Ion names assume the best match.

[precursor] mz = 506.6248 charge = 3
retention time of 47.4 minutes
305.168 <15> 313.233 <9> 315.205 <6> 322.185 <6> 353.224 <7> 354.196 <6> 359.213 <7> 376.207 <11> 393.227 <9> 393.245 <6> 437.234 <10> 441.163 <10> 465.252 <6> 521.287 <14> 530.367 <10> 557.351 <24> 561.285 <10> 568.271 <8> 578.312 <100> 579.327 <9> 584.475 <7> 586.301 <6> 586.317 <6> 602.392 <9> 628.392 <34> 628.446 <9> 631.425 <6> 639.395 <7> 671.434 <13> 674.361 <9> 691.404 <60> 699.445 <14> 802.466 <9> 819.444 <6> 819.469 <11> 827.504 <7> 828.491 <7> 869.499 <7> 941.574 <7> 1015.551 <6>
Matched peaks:
322.19 y2
393.23 y3
521.29 y4
578.31 y5
691.40 y6
819.44 y7
557.35 b5
628.39 b6
305.17 y2-NH3
376.21 y3-NH3
561.29 y5-NH3
674.36 y6-NH3
437.23 y8-NH3^2+
1015.55 y10-NH3
586.30 int PFAAAQ
Sequences that fit:
1. KLPFAAAQIGQAFR (prob. 99%)
Formula: C71H112N20O17
Calculated monoisotopic mass: 1516.8514 Da
Error: +0.7 ppm
Explained intensity: 61%
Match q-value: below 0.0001
Precursor neutral mass: 1516.853 Da

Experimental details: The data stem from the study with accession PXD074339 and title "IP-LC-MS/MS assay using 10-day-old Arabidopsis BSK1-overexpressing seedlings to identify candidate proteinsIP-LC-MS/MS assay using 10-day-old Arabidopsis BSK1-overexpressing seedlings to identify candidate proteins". Source organism: Arabidopsis thaliana. The sample: material: seedlings; time: 10 days; extract: anti-GFP immunoprecipitation. Proteolysis: trypsin. The instrument in this experiment was timsTOF Pro; ions were fragmented by CID.